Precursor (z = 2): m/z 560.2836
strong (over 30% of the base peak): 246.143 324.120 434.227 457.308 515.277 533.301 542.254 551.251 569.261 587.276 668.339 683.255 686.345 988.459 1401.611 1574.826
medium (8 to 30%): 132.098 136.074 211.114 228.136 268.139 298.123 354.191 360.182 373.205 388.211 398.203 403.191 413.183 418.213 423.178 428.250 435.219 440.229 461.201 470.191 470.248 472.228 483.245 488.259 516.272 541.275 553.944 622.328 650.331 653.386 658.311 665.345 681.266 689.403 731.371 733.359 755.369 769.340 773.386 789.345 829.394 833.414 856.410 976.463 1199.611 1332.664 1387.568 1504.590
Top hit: EETAGVVSTNL
Conf.: 99%
Other contenders: none in contention
Mods: none | Calculated mass: 1118.5455 Da | Intensity explained: 42% | Measured neutral mass: 1118.553 Da
What each peak is: 533.301 (y5), 587.276 (b6), 569.261 (b6-H2O), 686.345 (b7), 246.143 (y2), 434.227 (y4), 668.339 (b7-H2O), 515.277 (y5-H2O), 988.459 (b10), 755.369 (b8-H2O), 516.272 (y5-NH3), 413.183 (b4-H2O), 470.191 (b5-H2O), 228.136 (y2-H2O), 856.410 (b9-H2O), 773.386 (b8), 132.098 (y1), 689.403 (y7)

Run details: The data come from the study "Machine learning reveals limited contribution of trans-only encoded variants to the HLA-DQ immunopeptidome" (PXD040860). organism=Homo sapiens. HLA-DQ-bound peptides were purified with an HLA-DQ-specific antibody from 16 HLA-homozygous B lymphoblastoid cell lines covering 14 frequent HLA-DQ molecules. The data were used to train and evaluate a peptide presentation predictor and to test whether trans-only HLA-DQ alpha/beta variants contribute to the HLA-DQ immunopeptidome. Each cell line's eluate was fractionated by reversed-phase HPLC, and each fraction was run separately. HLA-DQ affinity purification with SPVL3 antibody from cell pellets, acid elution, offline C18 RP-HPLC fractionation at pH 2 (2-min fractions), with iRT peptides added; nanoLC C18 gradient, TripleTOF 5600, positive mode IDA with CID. Recorded for this sample: run type: fraction series; strain: IHW09075; material: HLA-homozygous B lymphoblastoid cells; medium: RPMI with 15% fetal bovine serum and sodium pyruvate; extract: HLA-DQ-bound peptides (SPVL3 antibody affinity eluate); fraction: RP-HPLC fraction 19. Digestion enzyme: none used. The mass spectrometer was TripleTOF 5600.